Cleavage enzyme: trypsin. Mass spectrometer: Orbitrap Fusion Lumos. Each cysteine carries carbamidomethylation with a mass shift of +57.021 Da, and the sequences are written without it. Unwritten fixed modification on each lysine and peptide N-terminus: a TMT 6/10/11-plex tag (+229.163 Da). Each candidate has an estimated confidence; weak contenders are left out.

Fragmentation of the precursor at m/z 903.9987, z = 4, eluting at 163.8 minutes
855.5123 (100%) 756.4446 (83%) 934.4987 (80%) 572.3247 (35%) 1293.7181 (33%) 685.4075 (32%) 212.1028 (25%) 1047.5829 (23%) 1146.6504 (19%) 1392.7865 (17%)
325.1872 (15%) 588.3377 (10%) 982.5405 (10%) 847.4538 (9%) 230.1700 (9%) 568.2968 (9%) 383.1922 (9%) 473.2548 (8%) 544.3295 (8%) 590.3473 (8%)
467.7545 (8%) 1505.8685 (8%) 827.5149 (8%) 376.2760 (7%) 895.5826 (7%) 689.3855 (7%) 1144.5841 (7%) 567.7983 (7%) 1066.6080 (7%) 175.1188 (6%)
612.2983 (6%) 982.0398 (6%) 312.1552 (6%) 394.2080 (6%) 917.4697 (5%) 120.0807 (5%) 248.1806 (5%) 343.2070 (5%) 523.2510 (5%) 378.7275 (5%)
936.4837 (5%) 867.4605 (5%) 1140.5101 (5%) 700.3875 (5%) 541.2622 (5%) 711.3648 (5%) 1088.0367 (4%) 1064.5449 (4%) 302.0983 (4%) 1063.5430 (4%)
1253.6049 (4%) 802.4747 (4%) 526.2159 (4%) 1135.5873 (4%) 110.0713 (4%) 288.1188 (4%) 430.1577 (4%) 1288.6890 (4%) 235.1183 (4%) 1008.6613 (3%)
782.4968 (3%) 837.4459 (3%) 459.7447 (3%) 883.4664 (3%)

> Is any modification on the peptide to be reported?
No reportable modification.

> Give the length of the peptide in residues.
30 amino acid residues.

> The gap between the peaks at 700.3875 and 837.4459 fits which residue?
The gap comes to 137.0584. The residue that fits is histidine (H), residue mass 137.0589.

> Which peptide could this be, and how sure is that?
ENVIAVPNLSEAVQDADLLVFVIPHQFIHR
Confidence: 98%
Runners-up: none in contention

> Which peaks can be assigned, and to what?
{"imm. H": 110.0713, "imm. F": 120.0807, "y1": 175.1188, "int. PN": 212.1028, "tag ion": 230.1700, "int. PH": 235.1183, "int. SEA": 288.1188, "int. DAD": 302.0983, "int. PNL": 325.1872, "int. QDAD": 430.1577, "y7 2+": 467.7545, "b2": 473.2548, "int. PNLSE": 541.2622, "a3": 544.3295, "b3": 572.3247, "int. PNLSEA": 612.2983, "b4": 685.4075, "y5": 700.3875, "b5": 756.4446, "a6": 827.5149, "y6": 837.4459, "b6": 855.5123, "y7-NH3": 917.4697, "y7": 934.4987, "y8": 1047.5829, "b8": 1066.6080, "y9": 1146.6504, "y10": 1293.7181, "y11": 1392.7865, "y12": 1505.8685}

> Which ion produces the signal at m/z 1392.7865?
m/z 1392.7865 is y11: the last 11 residues (VFVIPHQFIHR), charge 1+.

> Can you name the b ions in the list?
b2, b3, b4, b5, b6 and b8.

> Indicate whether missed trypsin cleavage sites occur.
Missed sites: 0.